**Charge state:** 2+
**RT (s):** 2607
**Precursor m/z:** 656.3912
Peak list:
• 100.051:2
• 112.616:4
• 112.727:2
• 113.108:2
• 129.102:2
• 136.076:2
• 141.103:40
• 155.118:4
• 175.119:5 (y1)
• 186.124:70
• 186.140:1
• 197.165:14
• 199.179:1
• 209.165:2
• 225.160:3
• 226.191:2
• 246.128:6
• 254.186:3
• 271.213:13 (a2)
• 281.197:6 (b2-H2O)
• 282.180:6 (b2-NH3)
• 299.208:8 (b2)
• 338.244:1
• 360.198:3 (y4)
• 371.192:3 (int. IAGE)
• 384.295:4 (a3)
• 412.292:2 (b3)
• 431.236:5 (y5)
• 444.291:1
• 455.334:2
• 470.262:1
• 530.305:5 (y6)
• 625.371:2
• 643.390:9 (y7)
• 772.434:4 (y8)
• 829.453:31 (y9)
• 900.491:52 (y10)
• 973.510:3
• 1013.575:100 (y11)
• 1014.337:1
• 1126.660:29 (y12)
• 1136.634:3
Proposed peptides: {"K[Carbamidomethyl]IIAGELVAGGAR": "45%", "[Carbamidomethyl]-KIIAGELVAGGAR": "45%"}
From protein: Ferredoxin/flavodoxin oxidoreductase,alpha subunit (CD630_01160, Q18CK8) | Location: 347-359 | Taxon: Clostridioides difficile

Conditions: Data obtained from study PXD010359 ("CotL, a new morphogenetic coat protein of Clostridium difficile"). The biological source of the sample is Clostridioides difficile 630. Conditions of this sample: strain: 630; material: spores; extract: total spore proteins, urea 8 M. Cleavage enzyme: trypsin. Note that the data were acquired on Q Exactive HF with HCD fragmentation.